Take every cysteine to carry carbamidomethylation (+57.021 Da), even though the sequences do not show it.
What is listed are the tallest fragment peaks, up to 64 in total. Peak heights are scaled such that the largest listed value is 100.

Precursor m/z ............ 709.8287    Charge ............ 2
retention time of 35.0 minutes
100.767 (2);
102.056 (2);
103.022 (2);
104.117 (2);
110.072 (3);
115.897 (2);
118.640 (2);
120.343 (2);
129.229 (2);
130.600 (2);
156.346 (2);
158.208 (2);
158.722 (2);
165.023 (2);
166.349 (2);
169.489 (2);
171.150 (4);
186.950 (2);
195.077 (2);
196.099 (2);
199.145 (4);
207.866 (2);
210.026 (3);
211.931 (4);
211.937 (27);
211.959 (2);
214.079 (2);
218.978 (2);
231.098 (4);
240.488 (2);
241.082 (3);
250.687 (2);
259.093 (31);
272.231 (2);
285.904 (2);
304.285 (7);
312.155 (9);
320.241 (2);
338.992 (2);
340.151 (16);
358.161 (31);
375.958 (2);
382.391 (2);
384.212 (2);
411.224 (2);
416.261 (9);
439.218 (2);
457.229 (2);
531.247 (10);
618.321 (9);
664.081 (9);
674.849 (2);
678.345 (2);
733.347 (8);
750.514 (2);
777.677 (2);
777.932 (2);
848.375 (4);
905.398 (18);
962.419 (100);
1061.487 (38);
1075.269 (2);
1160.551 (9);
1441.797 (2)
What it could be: {"EEVVGGDDSDGLRA": "almost certain, 99%"}
Elemental formula: C56H91N17O26
Calculated mass: 1417.6321 Da
Precursor error: +7.6 ppm
Protein match: Transcriptional repressor protein YY1 (YY1, P25490)
Position in protein: 110-123
Residues the ladder does not order: S9-D10, G11-A14
Peak annotations:
102.056 a1
171.150 internal VV-CO
199.145 internal VV
231.098 a2
241.082 b2-H2O
259.093 b2
340.151 b3-H2O
358.161 b3
416.261 y4
439.218 b4-H2O
457.229 b4
531.247 y11++
618.321 y6
733.347 y7
848.375 y8
905.398 y9
962.419 y10
1061.487 y11
1160.551 y12

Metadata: Taxon: Homo sapiens. Recorded for this sample: strain: U2OS; material: cells; method: Q Exactive HF; fraction: F0. Ions fragmented via HCD.